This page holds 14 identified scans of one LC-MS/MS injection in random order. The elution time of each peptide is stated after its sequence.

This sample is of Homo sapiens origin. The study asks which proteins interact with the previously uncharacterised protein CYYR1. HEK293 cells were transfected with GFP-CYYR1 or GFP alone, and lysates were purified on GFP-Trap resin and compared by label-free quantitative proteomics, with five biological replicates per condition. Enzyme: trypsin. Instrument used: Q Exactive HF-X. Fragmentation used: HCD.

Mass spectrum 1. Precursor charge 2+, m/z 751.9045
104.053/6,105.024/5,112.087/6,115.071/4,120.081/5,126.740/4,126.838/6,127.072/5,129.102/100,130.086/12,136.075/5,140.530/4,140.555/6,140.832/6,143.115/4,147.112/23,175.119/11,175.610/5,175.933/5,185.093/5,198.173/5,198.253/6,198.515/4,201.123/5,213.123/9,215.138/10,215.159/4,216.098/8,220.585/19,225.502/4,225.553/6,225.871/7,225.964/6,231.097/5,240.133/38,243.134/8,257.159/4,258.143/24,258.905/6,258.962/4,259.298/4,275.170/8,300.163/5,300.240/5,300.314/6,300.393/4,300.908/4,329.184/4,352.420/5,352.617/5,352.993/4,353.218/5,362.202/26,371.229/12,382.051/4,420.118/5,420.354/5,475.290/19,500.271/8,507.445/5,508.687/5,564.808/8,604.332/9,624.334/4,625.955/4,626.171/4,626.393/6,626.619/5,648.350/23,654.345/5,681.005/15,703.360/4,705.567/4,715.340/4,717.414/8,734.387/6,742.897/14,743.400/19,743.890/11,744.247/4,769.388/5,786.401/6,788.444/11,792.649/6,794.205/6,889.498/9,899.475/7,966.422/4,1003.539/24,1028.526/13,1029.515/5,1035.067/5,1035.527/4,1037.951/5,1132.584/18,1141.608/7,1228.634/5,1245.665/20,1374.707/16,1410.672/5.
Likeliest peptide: KELENTALELSQK
Reliability: almost certain, 99%
Interpreted peaks: y1-H2O = 129.102, b2-H2O = 240.133, y3 = 362.202, b2 = 258.143, y9 = 1003.539, y1 = 147.112, y11 = 1245.665, parent-NH3++ = 743.400, y4 = 475.290, y10 = 1132.584, y12 = 1374.707, parent-H2O++ = 742.897, b9 = 1028.526, b3 = 371.229, y1-NH3 = 130.086, y7 = 788.444, EL-CO internal = 215.138, y8 = 889.498, y5 = 604.332, b4 = 500.271, y6 = 717.414, y2 = 275.170, NT internal = 216.098, EL internal = 243.134, b8 = 899.475, b10 = 1141.608, b7 = 786.401, b11 = 1228.634, b3-H2O = 353.218, LS internal = 201.123, LSQ internal = 329.184, y2-H2O = 257.159
Recorded at 37.3 min

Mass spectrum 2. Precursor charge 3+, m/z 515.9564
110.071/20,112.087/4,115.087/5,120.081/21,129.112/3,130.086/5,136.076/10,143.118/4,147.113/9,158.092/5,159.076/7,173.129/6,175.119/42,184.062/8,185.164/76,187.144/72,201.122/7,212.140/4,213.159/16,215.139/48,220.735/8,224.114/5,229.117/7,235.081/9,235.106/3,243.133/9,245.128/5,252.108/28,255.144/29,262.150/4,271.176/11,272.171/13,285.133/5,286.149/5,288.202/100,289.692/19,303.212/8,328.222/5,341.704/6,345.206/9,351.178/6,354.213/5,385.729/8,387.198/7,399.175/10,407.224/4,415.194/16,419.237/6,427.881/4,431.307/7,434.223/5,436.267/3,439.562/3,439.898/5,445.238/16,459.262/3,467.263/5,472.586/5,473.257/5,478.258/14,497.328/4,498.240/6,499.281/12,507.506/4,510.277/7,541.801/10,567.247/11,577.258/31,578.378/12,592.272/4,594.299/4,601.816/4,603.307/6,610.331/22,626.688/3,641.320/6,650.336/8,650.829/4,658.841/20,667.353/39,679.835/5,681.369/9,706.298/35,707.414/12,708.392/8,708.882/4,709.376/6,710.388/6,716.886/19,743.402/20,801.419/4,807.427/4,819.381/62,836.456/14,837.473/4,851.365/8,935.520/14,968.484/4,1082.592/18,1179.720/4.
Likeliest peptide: LVNHFVEEFKRK
Reliability: almost certain, 99%
Interpreted peaks: a2 = 185.164, y10++ = 667.353, y9++ = 610.331, Imm-F = 120.081, y10-NH3++ = 658.841, Imm-H = 110.071, y11++ = 716.886, y4++ = 289.692, y8 = 1082.592, b2 = 213.159, y10+++ = 445.238, y7 = 935.520, y6 = 836.456, y11+++ = 478.258, y4 = 578.378, y5 = 707.414, NHF internal = 399.175, y8++ = 541.801, y5-H2O++ = 345.206, y1 = 147.113, y2 = 303.212, parent-NH3+++ = 510.277, y3 = 431.307, VNH internal = 351.178, b6 = 710.388, y5++ = 354.213, y1-NH3 = 130.086, Imm-R-NH3 = 112.087, b8 = 968.484, y9-NH3++ = 601.816, b5-NH3 = 594.299, y9+++ = 407.224, Imm-R = 129.112, y7-H2O++ = 459.262
Recorded at 30.8 min

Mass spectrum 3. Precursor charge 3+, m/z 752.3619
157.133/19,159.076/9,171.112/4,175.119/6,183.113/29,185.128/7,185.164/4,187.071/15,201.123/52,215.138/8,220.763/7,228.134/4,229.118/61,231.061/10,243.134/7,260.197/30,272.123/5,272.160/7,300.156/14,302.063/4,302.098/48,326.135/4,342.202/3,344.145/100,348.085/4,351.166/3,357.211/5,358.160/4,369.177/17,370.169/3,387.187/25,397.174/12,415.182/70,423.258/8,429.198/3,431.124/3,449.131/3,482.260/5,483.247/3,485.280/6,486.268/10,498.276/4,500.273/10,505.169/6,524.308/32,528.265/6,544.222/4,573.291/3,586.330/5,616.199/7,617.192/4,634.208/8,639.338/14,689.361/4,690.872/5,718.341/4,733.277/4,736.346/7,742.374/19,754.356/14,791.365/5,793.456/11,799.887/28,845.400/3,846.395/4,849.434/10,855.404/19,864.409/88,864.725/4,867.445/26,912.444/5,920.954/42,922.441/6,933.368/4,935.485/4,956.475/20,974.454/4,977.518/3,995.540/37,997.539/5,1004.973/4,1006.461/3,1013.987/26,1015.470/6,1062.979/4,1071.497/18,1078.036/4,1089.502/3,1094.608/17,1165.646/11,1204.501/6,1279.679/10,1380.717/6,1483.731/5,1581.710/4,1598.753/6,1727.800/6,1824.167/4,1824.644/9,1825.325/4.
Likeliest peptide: LDDAIEDCTNAVKLDDTYIK
Reliability: almost certain, 99%
Interpreted peaks: b3 = 344.145, y15++ = 864.409, b4 = 415.182, b2 = 229.118, a2 = 201.123, DDA internal = 302.098, y16++ = 920.954, y8 = 995.540, y4 = 524.308, y2 = 260.197, y14++ = 799.887, y7 = 867.445, y18++ = 1013.987, a4 = 387.187, y17++ = 956.475, y15-H2O++ = 855.404, AI-CO internal = 157.133, y13++ = 742.374, y19++ = 1071.497, y9 = 1094.608, y6-NH3++ = 369.177, DA internal = 187.071, y6 = 754.356, y5 = 639.338, DAI internal = 300.156, b4-H2O = 397.174, y10 = 1165.646, y7-H2O = 849.434, a5 = 500.273, DD internal = 231.061, y11 = 1279.679, DA-CO internal = 159.076, IE-CO internal = 215.138, y3 = 423.258, IE internal = 243.134, y6-H2O = 736.346, AI internal = 185.128, b5 = 528.265, y15 = 1727.800, y14 = 1598.753, y12 = 1380.717, y13 = 1483.731, y16-NH3++ = 912.444, y14-NH3++ = 791.365, KLD internal = 357.211, y12++ = 690.872, IED internal = 358.160, EDC internal = 348.085, AV internal = 171.112, y19-NH3++ = 1062.979, y18-H2O++ = 1004.973, b3-H2O = 326.135, y8++ = 498.276, DAIE internal = 429.198, y8-H2O = 977.518, EDCT internal = 449.131
Recorded at 73.4 min

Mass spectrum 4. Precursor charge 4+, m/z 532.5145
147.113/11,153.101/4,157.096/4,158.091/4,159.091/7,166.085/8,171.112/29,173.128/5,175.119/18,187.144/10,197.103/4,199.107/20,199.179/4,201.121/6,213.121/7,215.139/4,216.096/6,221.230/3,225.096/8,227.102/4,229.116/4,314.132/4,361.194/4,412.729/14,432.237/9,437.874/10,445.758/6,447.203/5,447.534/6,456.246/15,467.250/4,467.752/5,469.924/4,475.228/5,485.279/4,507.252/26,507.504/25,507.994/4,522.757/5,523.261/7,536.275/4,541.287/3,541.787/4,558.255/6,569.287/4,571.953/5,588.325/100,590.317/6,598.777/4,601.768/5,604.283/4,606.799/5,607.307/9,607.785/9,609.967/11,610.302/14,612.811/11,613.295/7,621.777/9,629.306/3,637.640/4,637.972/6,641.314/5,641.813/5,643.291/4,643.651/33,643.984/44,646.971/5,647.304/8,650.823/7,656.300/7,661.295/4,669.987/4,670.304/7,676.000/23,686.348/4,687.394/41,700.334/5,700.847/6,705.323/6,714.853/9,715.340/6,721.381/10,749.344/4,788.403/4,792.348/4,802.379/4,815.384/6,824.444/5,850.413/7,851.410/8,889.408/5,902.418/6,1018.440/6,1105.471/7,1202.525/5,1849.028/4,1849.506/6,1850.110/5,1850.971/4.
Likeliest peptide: TPTNARFDSPESHVGVAWR
Reliability: almost certain, 99%
Interpreted peaks: y5 = 588.325, y17+++ isotope = 643.984, y6 = 687.394, y17+++ = 643.651, a2 = 171.112, y18++++ = 507.252, y18++++ isotope = 507.504, y18+++ = 676.000, b2 = 199.107, y1 = 175.119, y8++ = 456.246, y7++ = 412.729, y16+++ isotope = 610.302, y11++ = 612.811, y16+++ = 609.967, y3 = 432.237, SH internal = 225.096, Imm-W = 159.091, TN internal = 216.096, y7 = 824.444, y15+++ = 571.953, y1-NH3 = 158.091, VG internal = 157.096, SPE internal = 314.132, b12-H2O++ = 643.291, PE internal = 227.102, y2 = 361.194, SH-CO internal = 197.103, y10++ = 569.287, b7 = 788.403
Recorded at 43.7 min

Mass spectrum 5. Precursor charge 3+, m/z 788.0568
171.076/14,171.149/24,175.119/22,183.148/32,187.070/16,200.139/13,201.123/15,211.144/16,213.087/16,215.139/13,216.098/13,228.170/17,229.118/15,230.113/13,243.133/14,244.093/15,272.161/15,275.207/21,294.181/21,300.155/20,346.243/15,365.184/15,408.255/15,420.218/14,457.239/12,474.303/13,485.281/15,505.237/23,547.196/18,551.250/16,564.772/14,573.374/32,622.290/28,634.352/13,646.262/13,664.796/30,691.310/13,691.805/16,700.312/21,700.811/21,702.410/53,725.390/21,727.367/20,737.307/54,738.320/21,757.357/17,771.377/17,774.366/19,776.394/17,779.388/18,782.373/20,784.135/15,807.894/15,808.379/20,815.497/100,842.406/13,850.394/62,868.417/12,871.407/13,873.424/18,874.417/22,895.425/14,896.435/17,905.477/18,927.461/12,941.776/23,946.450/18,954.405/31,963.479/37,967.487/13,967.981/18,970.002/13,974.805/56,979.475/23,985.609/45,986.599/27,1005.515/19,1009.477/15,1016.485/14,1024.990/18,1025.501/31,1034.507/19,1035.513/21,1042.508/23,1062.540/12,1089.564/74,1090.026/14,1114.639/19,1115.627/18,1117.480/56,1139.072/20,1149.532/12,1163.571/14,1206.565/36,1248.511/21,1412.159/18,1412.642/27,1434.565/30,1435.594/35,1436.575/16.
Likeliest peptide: GATELTHEDYMEGILEVQAKK
Reliability: almost certain, 99%
Interpreted peaks: y7 = 815.497, b10 = 1117.480, y6 = 702.410, y9 = 985.609, y5 = 573.374, b9 = 954.405, b13 = 1434.565, b11 = 1248.511, y2 = 275.207, EGI internal = 300.155, parent-NH3+++ = 782.373, y10 = 1114.639, y7++ = 408.255, y3 = 346.243, y15++ = 895.425, b3 = 230.113, y4 = 474.303
Likely co-fragmented peptide: HGKELGGESNFGDALLDAGESMK (3+), giving y3 = 365.184, y5 = 551.250, y7 = 737.307, y8 = 850.394, y9 = 963.479, y12 = 1206.565
Recorded at 59.1 min

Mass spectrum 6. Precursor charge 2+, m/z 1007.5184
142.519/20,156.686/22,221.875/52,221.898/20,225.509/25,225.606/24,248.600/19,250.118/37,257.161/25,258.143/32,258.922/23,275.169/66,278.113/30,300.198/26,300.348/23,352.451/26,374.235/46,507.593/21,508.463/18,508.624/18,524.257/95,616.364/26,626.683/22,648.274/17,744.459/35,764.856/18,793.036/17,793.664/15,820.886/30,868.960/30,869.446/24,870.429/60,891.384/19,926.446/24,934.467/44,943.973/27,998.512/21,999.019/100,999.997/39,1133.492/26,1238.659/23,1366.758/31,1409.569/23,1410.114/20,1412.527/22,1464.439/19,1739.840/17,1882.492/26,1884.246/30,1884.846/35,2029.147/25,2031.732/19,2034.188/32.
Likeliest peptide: NYNQQKDIEHKELVQK
Reliability: almost certain, 99%
Interpreted peaks: parent-NH3++ = 999.019, y2 = 275.169, b14++ = 870.429, y3 = 374.235, b15++ = 934.467, a2 = 250.118, y6 = 744.459, y2-NH3 = 258.143, y11 = 1366.758, y14++ = 868.960, b13++ = 820.886, b2 = 278.113, b9 = 1133.492, y5 = 616.364, y2-H2O = 257.161, y10 = 1238.659, parent-H2O++ = 998.512, b7 = 891.384, b5 = 648.274, b14 = 1739.840
Recorded at 22.2 min

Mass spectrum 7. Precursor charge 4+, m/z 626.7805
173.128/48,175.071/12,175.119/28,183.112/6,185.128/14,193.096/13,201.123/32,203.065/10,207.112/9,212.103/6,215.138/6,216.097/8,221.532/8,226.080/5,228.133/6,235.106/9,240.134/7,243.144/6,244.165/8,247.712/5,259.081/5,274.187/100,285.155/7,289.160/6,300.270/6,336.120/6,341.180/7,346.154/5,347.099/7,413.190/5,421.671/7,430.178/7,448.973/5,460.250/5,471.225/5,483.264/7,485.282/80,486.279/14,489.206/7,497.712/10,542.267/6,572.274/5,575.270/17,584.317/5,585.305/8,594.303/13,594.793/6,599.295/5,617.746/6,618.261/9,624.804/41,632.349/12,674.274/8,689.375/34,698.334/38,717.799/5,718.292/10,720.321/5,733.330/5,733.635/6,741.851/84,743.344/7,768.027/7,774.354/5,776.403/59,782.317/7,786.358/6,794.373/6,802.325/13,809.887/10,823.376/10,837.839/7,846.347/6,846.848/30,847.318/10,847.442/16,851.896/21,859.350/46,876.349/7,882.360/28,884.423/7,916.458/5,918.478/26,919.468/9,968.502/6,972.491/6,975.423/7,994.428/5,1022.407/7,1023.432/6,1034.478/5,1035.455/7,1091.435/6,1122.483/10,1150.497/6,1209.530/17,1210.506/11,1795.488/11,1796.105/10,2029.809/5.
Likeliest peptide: DSEREGQGYSFVSRGEMEADVR
Reliability: almost certain, 99%
Interpreted peaks: y2 = 274.187, y13++ = 741.851, b8 = 859.350, y11++ = 624.804, y12++ = 698.334, y1 = 175.119, y15++ = 851.896, y10++ = 575.270, b7 = 802.325, a2 = 175.071, y14++ = 823.376, b2 = 203.065, b6 = 674.274, b8++ = 430.178, b9 = 1022.407, y20+++ = 768.027, b8-NH3++ = 421.671, b10-H2O = 1091.435, y4 = 460.250, y6 = 720.321, y13-NH3++ = 733.330, y5-NH3 = 572.274
Recorded at 46.7 min

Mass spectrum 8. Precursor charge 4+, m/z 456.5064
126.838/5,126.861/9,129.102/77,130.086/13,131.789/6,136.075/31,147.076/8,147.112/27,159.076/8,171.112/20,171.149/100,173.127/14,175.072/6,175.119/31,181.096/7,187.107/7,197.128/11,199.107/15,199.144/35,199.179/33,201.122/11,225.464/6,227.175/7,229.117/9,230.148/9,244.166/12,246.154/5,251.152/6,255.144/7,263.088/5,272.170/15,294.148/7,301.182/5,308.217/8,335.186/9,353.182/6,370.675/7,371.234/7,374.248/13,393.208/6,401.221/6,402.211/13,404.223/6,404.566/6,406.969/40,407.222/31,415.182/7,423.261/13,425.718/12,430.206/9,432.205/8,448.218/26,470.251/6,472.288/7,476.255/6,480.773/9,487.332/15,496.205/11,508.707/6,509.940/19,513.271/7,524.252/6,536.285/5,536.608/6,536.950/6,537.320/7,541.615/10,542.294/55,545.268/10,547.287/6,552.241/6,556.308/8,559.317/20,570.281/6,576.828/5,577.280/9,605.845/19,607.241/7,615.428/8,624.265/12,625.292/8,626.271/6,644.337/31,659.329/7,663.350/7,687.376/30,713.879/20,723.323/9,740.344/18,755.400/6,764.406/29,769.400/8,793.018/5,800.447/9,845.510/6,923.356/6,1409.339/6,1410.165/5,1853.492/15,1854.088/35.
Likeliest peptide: VVPTTDHIDTEKLKAR
Reliability: almost certain, 99%
Interpreted peaks: a2 = 171.149, y14+++ = 542.294, y14++++ = 406.969, b2 = 199.144, y14++++ isotope = 407.222, y1 = 175.119, y13++ = 764.406, y12++ = 713.879, y13+++ = 509.940, y10++ = 605.845, y4 = 487.332, y3 = 374.248, y7++ = 423.261, y4++ = 244.166, y8++ = 480.773, y5 = 615.428, y5++ = 308.217, y9++ = 537.320, y11++ = 663.350, PTTD internal = 415.182, PTTDH internal = 552.241, y13-H2O++ = 755.400, y12+++ = 476.255, y7 = 845.510, y2 = 246.154
Likely co-fragmented peptide: KFGDPVVQSDM[Oxidation]K (3+), giving y1 = 147.112, y2 = 294.148, b4 = 448.218, y4 = 496.205, b5 = 545.268, y5 = 624.265, b6 = 644.337
Recorded at 29.3 min

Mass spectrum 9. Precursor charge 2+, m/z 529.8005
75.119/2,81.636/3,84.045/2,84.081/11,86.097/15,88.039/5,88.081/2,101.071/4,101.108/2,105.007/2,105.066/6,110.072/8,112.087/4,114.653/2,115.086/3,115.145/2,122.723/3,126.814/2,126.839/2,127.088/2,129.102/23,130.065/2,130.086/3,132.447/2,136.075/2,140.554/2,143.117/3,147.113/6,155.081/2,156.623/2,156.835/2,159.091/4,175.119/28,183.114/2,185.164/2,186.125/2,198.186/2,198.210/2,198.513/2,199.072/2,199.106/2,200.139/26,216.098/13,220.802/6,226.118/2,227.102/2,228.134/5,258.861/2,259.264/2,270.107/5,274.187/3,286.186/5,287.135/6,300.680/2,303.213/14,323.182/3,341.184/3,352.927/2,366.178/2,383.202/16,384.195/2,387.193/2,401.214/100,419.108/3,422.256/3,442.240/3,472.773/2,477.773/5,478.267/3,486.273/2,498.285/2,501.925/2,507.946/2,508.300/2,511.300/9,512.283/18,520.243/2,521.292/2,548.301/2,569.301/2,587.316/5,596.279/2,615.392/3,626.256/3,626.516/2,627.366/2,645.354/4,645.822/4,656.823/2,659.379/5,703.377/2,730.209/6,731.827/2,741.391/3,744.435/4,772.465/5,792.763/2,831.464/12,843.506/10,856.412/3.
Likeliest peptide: SQALELNKR
Reliability: almost certain, 99%
Interpreted peaks: y1 = 175.119, Imm-L/I = 86.097, y2 = 303.213, b2 = 216.098, Imm-K-NH3 = 84.081, y7 = 843.506, b3 = 287.135, y8-NH3++ = 477.773, b3-NH3 = 270.107, y2-NH3 = 286.186, y5 = 659.379, y6 = 772.465, Imm-R-NH3 = 112.087, Imm-Q = 101.071, y7++ = 422.256, Imm-E-H2O = 84.045, parent-NH3++ = 521.292, b2-NH3 = 199.072, Imm-K = 101.108
Likely co-fragmented peptide: LRESTPGDSPSTVNK (3+), giving y1 = 147.113, y5 = 548.301, b5 = 587.316, y6 = 645.354, b7 = 741.391, b8 = 856.412
Recorded at 22.3 min

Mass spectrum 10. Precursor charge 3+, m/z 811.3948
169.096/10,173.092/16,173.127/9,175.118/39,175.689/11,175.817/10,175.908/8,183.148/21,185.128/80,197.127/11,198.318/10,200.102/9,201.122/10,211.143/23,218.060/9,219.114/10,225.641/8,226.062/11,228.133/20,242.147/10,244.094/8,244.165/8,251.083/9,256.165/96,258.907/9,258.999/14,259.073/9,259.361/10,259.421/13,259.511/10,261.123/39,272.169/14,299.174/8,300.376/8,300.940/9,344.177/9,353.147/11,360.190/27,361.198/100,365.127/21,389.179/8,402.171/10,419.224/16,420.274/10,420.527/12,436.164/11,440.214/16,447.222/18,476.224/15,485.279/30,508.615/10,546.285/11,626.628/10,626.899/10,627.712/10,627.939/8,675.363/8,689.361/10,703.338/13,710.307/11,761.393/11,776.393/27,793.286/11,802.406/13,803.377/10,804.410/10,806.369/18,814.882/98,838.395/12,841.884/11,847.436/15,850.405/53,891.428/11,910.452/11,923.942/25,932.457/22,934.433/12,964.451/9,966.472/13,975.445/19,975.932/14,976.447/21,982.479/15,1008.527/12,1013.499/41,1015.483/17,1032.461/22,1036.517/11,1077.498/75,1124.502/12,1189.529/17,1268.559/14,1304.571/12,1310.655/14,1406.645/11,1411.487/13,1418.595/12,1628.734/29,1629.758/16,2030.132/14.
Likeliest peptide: ALALNCFAPINDQEGAEAKDWR
Reliability: almost certain, 99%
Interpreted peaks: y2 = 361.198, y14++ = 814.882, b3 = 256.165, b2 = 185.128, y15++ = 850.405, y1 = 175.118, y16++ = 923.942, y8 = 932.457, y18++ = 1032.461, NCF internal = 365.127, y17++ = 975.445, y14-NH3++ = 806.369, PIND internal = 440.214, y3 = 476.224, y11 = 1304.571, y15-NH3++ = 841.884, NCFA internal = 436.164, b8 = 804.410, y2-NH3 = 344.177, ALN internal = 299.174, y5 = 675.363
Recorded at 72.7 min

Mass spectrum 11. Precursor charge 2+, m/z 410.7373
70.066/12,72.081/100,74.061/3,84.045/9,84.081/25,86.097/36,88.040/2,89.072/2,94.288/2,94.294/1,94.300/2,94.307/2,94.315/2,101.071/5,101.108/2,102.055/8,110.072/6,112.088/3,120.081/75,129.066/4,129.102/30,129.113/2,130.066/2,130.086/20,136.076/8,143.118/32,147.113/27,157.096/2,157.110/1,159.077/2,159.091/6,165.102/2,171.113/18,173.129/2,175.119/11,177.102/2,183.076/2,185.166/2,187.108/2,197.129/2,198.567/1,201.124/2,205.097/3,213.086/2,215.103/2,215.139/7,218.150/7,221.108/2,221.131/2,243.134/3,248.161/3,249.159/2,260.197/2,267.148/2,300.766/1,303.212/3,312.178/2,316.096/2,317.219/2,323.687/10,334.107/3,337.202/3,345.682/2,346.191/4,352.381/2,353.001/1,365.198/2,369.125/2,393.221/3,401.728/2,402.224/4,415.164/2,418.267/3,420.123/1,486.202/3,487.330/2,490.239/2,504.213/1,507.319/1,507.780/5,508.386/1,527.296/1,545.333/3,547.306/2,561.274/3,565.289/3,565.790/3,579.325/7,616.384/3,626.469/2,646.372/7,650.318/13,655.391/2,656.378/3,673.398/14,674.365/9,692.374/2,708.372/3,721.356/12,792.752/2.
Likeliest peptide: FGERALK
Reliability: almost certain, 98%
Interpreted peaks: Imm-F = 120.081, Imm-L/I = 86.097, y1-H2O = 129.102, y1 = 147.113, Imm-K-NH3 = 84.081, y1-NH3 = 130.086, y6 = 673.398, b6 = 674.365, Imm-E-H2O = 84.045, Imm-E = 102.055, parent-NH3++ = 402.224, b2 = 205.097, y6++ = 337.202, b5 = 561.274, y5 = 616.384, Imm-R-NH3 = 112.088, y6-NH3 = 656.378, Imm-R = 129.113, y6-H2O = 655.391, a2 = 177.102, parent-H2O++ = 401.728, b4 = 490.239, y4 = 487.330, Imm-K = 101.108, y2 = 260.197
Recorded at 21.5 min

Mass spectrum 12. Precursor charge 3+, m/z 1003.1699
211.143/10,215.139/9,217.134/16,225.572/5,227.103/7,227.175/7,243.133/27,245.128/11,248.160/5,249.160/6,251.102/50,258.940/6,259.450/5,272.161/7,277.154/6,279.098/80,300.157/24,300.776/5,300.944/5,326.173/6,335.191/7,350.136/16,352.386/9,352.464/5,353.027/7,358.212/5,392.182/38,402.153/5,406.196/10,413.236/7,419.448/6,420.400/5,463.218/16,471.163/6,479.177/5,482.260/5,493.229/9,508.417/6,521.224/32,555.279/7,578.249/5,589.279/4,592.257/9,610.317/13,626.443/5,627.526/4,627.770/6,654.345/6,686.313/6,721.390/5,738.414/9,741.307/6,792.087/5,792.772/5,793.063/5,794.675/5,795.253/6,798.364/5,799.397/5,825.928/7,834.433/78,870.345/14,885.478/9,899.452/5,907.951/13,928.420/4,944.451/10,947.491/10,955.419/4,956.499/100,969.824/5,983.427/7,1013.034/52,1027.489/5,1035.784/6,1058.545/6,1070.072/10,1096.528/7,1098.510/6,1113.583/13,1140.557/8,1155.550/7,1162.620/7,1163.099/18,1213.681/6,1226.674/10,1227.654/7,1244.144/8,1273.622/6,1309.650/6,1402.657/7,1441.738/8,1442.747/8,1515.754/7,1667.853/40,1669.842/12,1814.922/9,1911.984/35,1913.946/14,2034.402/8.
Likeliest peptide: DYLEYGEILPFPESQLVEFKQFSTK
Reliability: almost certain, 99%
Interpreted peaks: y16++ = 956.499, b2 = 279.098, y14++ = 834.433, y17++ = 1013.034, a2 = 251.102, y14 = 1667.853, b3 = 392.182, y16 = 1911.984, b4 = 521.224, LE internal = 243.133, PF-CO internal = 217.134, LEYG internal = 463.218, EYG internal = 350.136, b7 = 870.345, y5 = 610.317, y9 = 1113.583, PF internal = 245.128, y10 = 1226.674, YLE internal = 406.196, y16-H2O++ = 947.491, LP internal = 211.143, LE-CO internal = 215.139, y6 = 738.414, y15 = 1814.922, y7 = 885.478, a4 = 493.229, y21++ = 1244.144, y14-NH3++ = 825.928, b9 = 1096.528, GEIL internal = 413.236, y3 = 335.191, PE internal = 227.103, PESQL internal = 555.279, y20++ = 1162.620, IL internal = 227.175, b8 = 983.427, PFPESQ internal = 686.313, PESQLV internal = 654.345, b6 = 741.307, YL internal = 277.154, YL-CO internal = 249.160, LPF internal = 358.212, EYGE internal = 479.177, y12++ = 721.390, y4 = 482.260, y15-NH3++ = 899.452, y2 = 248.160
Recorded at 99.3 min

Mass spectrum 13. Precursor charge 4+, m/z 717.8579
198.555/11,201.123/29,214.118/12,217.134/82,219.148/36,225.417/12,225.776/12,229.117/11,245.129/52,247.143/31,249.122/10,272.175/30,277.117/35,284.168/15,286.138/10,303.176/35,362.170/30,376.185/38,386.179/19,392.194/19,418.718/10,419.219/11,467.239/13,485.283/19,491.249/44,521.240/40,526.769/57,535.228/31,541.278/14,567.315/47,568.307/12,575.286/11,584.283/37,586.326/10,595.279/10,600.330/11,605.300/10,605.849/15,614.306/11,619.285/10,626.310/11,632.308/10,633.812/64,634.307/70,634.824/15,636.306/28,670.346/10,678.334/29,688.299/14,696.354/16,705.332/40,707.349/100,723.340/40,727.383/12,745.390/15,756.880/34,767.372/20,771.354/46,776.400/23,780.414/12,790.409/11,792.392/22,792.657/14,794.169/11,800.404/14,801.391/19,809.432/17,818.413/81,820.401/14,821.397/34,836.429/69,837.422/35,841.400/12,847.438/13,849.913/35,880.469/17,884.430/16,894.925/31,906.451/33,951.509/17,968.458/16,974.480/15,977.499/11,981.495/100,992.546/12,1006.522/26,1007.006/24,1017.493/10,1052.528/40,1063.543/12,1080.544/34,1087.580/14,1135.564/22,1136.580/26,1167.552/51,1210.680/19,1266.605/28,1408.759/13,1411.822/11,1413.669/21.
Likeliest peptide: QIHEGASLPFFEVFVDAPLHVCEQR
Reliability: almost certain, 99%
Interpreted peaks: y8 = 981.495, y12++ = 707.349, PF-CO internal = 217.134, b8-H2O = 818.413, y5 = 634.307, b8 = 836.429, y11++ = 633.812, y9++ = 526.769, PF internal = 245.129, y10 = 1167.552, y6 = 771.354, y8++ = 491.249, b7-H2O = 705.332, b7 = 723.340, PFFE internal = 521.240, y9 = 1052.528, FEV internal = 376.185, y10++ = 584.283, VF-CO internal = 219.148, FE internal = 277.117, y2 = 303.176, y13++ = 756.880, b10 = 1080.544, y14++ = 821.397, y15++ = 894.925, y4 = 535.228, VF internal = 247.143, b7++ = 362.170, y17+++ = 678.334, SL internal = 201.123, y11 = 1266.605, b6 = 636.306, y12 = 1413.669, PFFEVF internal = 767.372, y6++ = 386.179, PFF internal = 392.194, y7 = 884.430, y16++ = 968.458, b9++ = 467.239, b11++ = 614.306, b8++ isotope = 419.219, EV internal = 229.117, y10-H2O++ = 575.286, FE-CO internal = 249.122, b8++ = 418.718, b11-H2O++ = 605.300, VDA internal = 286.138, b6-NH3 = 619.285
Likely co-fragmented peptide: GLKNVFDEAILAALEPPEPK (3+), giving y5 = 567.315, y6 = 696.354, y7 = 809.432, y8 = 880.469, y9 = 951.509, b10 = 1087.580
Recorded at 91.3 min

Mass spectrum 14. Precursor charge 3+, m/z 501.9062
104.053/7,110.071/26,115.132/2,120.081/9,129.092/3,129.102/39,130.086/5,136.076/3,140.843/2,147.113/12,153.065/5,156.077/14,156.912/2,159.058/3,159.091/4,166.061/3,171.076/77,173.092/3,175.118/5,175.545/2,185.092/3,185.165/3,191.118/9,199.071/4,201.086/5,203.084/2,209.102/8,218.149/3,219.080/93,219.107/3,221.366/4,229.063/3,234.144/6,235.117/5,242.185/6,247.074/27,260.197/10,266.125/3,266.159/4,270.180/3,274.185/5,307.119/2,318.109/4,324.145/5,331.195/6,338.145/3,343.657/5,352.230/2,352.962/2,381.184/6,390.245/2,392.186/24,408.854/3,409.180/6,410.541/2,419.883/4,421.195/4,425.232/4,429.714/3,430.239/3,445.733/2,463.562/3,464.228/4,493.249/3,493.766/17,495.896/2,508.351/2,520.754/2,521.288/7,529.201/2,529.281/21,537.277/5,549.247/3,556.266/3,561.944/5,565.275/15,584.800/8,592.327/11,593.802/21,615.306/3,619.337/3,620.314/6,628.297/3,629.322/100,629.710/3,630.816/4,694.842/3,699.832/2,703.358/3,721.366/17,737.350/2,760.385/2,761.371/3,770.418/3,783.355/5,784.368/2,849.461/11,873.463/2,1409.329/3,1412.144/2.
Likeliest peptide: DMAEAHKEAMSRK
Reliability: almost certain, 99%
Interpreted peaks: y11++ = 629.322, a2 = 219.080, y1-H2O = 129.102, b2 = 247.074, Imm-H = 110.071, y9++ = 529.281, y10++ = 593.802, y6 = 721.366, y8++ = 493.766, y1 = 147.113, y7 = 849.461, y5 = 592.327, AH internal = 209.102, y10-H2O++ = 584.800, y4 = 521.288, Imm-M = 104.053, y11-H2O++ = 620.314, AEAH internal = 409.180, y1-NH3 = 130.086, AE internal = 201.086, b7 = 783.355, b3 = 318.109, HK internal = 266.159, y7++ = 425.232, y11+++ = 419.883, y12++ = 694.842, y12+++ = 463.562, EAH internal = 338.145, b2-H2O = 229.063, y6-H2O = 703.358, AE-CO internal = 173.092, MA internal = 203.084, parent-H2O+++ = 495.896, y3 = 390.245
Recorded at 17.4 min